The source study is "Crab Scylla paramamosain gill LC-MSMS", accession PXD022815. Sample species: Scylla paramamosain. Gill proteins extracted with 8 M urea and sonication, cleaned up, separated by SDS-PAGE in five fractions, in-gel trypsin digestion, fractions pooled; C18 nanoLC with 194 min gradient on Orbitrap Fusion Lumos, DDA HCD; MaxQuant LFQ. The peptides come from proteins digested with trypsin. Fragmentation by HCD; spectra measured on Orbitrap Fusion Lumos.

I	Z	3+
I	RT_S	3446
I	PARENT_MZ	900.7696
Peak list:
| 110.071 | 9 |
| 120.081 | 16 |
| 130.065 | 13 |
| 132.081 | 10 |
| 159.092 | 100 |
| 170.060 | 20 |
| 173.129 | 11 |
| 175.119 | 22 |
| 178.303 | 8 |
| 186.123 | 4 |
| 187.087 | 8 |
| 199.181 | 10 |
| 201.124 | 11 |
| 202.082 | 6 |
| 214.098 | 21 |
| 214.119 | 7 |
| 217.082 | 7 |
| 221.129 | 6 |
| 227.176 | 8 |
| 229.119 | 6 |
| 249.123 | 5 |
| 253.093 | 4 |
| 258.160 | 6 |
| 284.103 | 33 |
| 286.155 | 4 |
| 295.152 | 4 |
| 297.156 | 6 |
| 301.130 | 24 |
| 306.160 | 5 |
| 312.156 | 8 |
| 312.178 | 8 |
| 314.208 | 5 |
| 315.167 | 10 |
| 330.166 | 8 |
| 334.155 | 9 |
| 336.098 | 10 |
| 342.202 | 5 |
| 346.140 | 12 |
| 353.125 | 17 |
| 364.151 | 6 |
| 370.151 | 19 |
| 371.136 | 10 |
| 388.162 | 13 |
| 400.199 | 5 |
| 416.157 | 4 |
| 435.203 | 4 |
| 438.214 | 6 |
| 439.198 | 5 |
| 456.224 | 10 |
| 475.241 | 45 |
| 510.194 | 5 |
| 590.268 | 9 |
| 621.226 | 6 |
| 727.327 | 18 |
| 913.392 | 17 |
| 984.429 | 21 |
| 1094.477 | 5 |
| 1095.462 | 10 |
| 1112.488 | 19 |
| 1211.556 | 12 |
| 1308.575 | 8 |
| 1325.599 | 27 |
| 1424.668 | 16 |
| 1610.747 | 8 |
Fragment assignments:
175.119	y1
312.178	y2
475.241	y3
590.268	y4
727.327	y5
913.392	y7
984.429	y8
1112.488	y9
1211.556	y10
1325.599	y11
1424.668	y12
1610.747	y13
301.130	b2
388.162	b3
295.152	y2-NH3
1094.477	y9-H2O
1095.462	y9-NH3
1308.575	y11-NH3
284.103	b2-NH3
370.151	b3-H2O
371.136	b3-NH3
173.129	internal-SI-CO
186.123	internal-VN-CO
199.181	internal-IL-CO
201.124	internal-SI
202.082	internal-NS
214.119	internal-VN
217.082	internal-DT
221.129	internal-TF-CO
227.176	internal-IL
229.119	internal-LD
249.123	internal-TF
253.093	internal-HD
258.160	internal-WV-CO
286.155	internal-WV
297.156	internal-NSI-H2O
306.160	internal-FW-CO
312.156	internal-LDT-H2O
314.208	internal-SIL
315.167	internal-NSI
330.166	internal-LDT
334.155	internal-FW
342.202	internal-LLD
346.140	internal-DTF-H2O
364.151	internal-DTF
400.199	internal-WVN
416.157	internal-HDY
435.203	internal-TFW
110.071	Imm-H
120.081	Imm-F
159.092	Imm-W
Sequence: WNSILLDTFWVNVQAGEHDYHR
Reliability: firm, 99%
PTMs: none | Formula: C124H174N34O35 | Calculated mass: 2699.2881 Da | Mass error: -0.4 ppm | Explained intensity: 82% | Backbone bonds with an ion: 14 of 21